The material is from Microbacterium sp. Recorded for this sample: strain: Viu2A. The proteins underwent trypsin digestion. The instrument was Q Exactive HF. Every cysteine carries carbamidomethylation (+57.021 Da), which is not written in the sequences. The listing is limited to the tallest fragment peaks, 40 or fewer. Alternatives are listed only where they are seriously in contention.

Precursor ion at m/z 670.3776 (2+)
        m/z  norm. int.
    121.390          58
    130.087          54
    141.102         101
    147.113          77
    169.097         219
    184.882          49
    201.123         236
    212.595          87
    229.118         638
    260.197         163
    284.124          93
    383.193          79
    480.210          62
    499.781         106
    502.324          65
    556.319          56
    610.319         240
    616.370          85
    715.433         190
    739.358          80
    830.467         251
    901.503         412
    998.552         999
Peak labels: 147.113 y1, 260.197 y2, 502.324 y4, 616.370 y5, 715.433 y6, 830.467 y7, 901.503 y8, 998.552 y9, 499.781 y9^2+, 556.319 y10^2+, 229.118 b2, 130.087 y1-NH3, 201.123 a2, 141.102 internal PA-CO, 169.097 internal PA, 284.124 internal PAD, 383.193 internal PADV, 610.319 internal PADVNI
What it could be: {"LDLPADVNIEIK": "99%"}
Modified residues: none
Elemental formula: C60H102N14O20
Theoretical neutral mass: 1338.7395 Da
Matched intensity: 92%
Bond coverage: 9 of 11
Residues whose order the peaks leave open: L1-D2, I9-E10